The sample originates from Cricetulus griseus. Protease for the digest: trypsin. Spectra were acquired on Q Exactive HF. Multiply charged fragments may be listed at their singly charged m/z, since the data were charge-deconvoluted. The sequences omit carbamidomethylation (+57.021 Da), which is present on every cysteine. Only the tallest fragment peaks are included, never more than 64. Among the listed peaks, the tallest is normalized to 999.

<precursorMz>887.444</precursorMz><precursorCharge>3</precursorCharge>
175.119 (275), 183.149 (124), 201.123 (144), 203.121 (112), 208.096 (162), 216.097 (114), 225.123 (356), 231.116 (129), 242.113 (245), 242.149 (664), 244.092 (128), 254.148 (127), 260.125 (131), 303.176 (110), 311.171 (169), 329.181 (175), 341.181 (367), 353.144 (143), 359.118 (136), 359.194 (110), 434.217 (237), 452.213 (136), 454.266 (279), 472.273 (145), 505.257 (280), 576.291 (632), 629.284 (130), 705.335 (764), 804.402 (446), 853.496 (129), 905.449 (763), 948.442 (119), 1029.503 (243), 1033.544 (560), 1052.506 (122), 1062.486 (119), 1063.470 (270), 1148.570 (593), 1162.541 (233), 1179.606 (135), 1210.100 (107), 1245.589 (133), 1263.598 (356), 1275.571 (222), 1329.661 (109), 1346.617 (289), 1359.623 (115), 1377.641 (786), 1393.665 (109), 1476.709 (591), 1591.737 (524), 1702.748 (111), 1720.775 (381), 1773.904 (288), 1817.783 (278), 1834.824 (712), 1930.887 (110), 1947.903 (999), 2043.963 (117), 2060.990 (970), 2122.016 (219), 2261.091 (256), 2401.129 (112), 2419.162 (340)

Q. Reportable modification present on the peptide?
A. Modifications to report: none.

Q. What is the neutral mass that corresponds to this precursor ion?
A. 2659.310 Da. Working: subtract the proton mass 1.00728 from the m/z, then multiply by 3.

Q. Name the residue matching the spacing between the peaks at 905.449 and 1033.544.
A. Here the gap is 128.095, a match for lysine (K) with its residue mass of 128.095.

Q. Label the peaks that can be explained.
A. y1 175.12, TV internal 201.12, QS internal 216.10, b2-NH3 225.12, SAT-H2O internal 242.11, b2 242.15, NE internal 244.09, SAT internal 260.13, y2 303.18, b3-H2O 311.17, b3 329.18, NED internal 359.12, SATV internal 359.19, y3 434.22, y4 505.26, y5 576.29, y6 705.34, y7 804.40, y8 905.45, y9 1033.54, y10 1148.57, y22^2+ 1210.10, y11-H2O 1245.59, y11 1263.60, y12-H2O 1359.62, y12 1377.64, y13 1476.71, y14 1591.74, y15 1720.78, y16-NH3 1817.78, y16 1834.82, y17-NH3 1930.89, y17 1947.90, y18-NH3 2043.96, y18 2060.99, y20 2261.09, y22 2419.16

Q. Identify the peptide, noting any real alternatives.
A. IQSATVLLNEDVNDDKTVEAAMQR
Est. probability: 0.99
Alternative assignments: none in contention

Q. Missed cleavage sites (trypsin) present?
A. The missed-cleavage count is 1, with no cut after K16.